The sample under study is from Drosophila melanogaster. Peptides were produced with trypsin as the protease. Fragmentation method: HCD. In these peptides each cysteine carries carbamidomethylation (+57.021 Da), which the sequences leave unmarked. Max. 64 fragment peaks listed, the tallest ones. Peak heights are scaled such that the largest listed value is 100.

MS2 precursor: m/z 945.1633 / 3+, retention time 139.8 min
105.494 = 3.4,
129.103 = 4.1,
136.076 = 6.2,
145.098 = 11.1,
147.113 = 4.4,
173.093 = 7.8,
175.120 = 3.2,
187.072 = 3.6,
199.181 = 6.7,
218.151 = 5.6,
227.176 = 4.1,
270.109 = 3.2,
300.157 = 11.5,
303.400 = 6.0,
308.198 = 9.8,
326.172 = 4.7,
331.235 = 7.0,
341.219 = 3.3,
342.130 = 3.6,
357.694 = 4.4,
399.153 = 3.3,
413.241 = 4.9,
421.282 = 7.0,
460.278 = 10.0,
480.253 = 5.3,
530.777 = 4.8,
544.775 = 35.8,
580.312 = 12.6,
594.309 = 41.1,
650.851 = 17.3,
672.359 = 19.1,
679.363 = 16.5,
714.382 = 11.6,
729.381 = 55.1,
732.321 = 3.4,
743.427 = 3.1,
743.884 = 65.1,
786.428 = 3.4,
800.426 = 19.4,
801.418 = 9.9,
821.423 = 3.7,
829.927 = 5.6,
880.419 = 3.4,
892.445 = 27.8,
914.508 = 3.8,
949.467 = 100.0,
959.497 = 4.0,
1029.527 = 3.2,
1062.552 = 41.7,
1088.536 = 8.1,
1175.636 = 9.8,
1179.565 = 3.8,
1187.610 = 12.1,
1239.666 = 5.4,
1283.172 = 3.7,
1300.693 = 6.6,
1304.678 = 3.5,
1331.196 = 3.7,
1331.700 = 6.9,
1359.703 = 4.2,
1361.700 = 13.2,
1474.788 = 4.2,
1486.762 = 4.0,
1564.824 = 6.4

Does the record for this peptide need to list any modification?
No, none to report.

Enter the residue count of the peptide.
27 amino acid residues.

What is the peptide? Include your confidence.
- TAPPILGQHTDEVLGELLGYGPDELAK (0.99)

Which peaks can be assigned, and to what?
129.103 = y1-H2O | 136.076 = imm(Y) | 145.098 = a2 | 147.113 = y1 | 173.093 = b2 | 187.072 = internal-GE | 199.181 = internal-IL-CO | 218.151 = y2 | 227.176 = internal-IL | 270.109 = internal-GPD | 300.157 = internal-LGE | 308.198 = internal-PPI | 331.235 = y3 | 342.130 = internal-PDE | 399.153 = internal-GPDE | 413.241 = internal-LGEL | 421.282 = internal-PPIL | 460.278 = y4 | 672.359 = y6 | 729.381 = y7 | 829.927 = b16^2 | 892.445 = y8 | 949.467 = y9 | 1062.552 = y10 | 1175.636 = y11 | 1187.610 = b23^2 | 1304.678 = y12 | 1331.196 = y25^2 | 1331.700 = a13 | 1359.703 = b13 | 1361.700 = y13 | 1474.788 = y14

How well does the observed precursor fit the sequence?
The error is +4.8 ppm, given a calculated m/z of 945.1588.

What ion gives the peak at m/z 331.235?
The peak at m/z 331.235 is y3: the last 3 residues (LAK), charge 1+.

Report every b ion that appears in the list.
b2, b13, b16 and b23.

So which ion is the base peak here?
Identity of m/z 949.467: y9 - the last 9 residues (GYGPDELAK), charge 1+.